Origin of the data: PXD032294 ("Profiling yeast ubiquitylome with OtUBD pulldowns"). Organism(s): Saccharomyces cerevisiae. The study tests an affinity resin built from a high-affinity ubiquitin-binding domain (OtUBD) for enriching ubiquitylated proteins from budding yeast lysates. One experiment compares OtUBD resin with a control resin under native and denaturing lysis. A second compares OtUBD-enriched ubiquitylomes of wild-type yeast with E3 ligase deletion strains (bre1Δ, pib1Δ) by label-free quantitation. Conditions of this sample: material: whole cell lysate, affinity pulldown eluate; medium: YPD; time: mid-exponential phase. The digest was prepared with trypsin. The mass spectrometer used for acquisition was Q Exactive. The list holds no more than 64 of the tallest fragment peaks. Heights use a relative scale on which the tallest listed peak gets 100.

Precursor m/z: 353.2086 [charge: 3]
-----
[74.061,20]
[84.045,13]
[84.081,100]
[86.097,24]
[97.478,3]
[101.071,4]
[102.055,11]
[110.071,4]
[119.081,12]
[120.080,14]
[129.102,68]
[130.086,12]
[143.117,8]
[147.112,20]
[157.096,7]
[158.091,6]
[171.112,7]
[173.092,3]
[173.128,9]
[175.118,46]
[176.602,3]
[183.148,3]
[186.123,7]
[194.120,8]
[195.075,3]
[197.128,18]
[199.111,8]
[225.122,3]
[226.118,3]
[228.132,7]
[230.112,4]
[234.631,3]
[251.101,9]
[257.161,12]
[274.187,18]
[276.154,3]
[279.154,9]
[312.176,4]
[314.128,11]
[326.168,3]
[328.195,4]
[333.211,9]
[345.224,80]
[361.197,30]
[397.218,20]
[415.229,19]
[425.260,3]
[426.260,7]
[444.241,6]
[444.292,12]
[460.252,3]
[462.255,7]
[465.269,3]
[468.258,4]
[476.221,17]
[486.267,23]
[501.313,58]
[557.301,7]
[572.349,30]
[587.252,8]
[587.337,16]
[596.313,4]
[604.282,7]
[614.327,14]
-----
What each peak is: 175.118 y(1) | 274.187 y(2) | 345.224 y(3) | 444.292 y(4) | 501.313 y(5) | 572.349 y(6) | 186.123 b(2) | 415.229 b(4) | 486.267 b(5) | 557.301 b(6) | 279.154 b(6)^2 | 614.327 b(7) | 158.091 y(1)-NH3 | 257.161 y(2)-NH3 | 328.195 y(3)-NH3 | 397.218 b(4)-H2O | 199.111 b(4)-H2O^2 | 468.258 b(5)-H2O | 234.631 b(5)-H2O^2 | 596.313 b(7)-H2O | 129.102 int GV-CO | 143.117 int VA-CO | 157.096 int GV | 171.112 int VA | 173.092 int TA | 228.132 int AGV | 230.112 int QT | 74.061 T immonium | 84.045 Q-NH3 immonium | 84.081 K-NH3 immonium | 101.071 Q immonium
Possible identities:
* KGQTAAGVAVR - confident
Mods: none | Error: -0.0 ppm | Intensity explained: 68% | Cleavages seen: 8 of 10 | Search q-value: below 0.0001 | From protein: Eukaryotic translation initiation factor 5B (FUN12, P39730) | Measured neutral mass: 1056.604 Da | Residues whose order the peaks leave open: K1-G2, Q3-T4